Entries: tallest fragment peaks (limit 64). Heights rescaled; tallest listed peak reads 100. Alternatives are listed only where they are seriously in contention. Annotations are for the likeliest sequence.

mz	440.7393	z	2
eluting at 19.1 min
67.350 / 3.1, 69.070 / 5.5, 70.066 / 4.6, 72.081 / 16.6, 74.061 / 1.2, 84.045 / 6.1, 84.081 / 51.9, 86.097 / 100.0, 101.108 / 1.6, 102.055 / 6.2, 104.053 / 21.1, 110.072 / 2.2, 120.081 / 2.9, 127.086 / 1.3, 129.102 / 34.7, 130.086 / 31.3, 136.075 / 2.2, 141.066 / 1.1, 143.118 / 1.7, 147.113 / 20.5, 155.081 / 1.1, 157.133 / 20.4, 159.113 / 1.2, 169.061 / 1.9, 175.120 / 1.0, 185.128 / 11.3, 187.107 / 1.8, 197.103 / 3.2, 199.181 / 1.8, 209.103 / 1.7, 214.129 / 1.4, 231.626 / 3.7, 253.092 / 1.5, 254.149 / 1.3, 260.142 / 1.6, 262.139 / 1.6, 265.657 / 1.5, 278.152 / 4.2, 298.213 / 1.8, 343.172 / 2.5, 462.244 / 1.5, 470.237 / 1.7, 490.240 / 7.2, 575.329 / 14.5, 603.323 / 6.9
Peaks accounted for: 147.113 y1 +K | 278.152 y2 +M | 214.129 b2 +GR | 343.172 b3 +E | 490.240 b4 +F | 603.323 b5 +I | 129.102 y1-H2O | 130.086 y1-NH3 | 260.142 y2-H2O | 197.103 b2-NH3 | 462.244 a4 | 575.329 a5 | 84.045 E-H2O immonium | 84.081 K-NH3 immonium | 86.097 L/I immonium | 101.108 K immonium | 102.055 E immonium | 104.053 M immonium | 120.081 F immonium
Ranked matches: {"GREFIMK": "confident, 98%"}
PTMs: none; Chemical formula: C39H65N11O10S; Monoisotopic mass: 879.4637 Da; Explained intensity: 77%; Cleavages seen: 5 of 6; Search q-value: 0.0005; Source protein: Proline--tRNA ligase (proS, A0A0B6ACI4); Residues: 152-158; Organism: Priestia megaterium; Observed mass: 879.464 Da

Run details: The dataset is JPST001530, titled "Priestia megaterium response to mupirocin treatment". Sampled organism(s): Priestia megaterium NBRC 15308 = ATCC 14581. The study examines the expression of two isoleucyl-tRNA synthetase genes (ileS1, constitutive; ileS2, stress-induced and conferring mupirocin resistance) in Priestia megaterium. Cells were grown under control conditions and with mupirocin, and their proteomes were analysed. Sample details: strain: NBRC 15308 (ATCC 14581). Cleaved with trypsin. Data were collected on Q Exactive.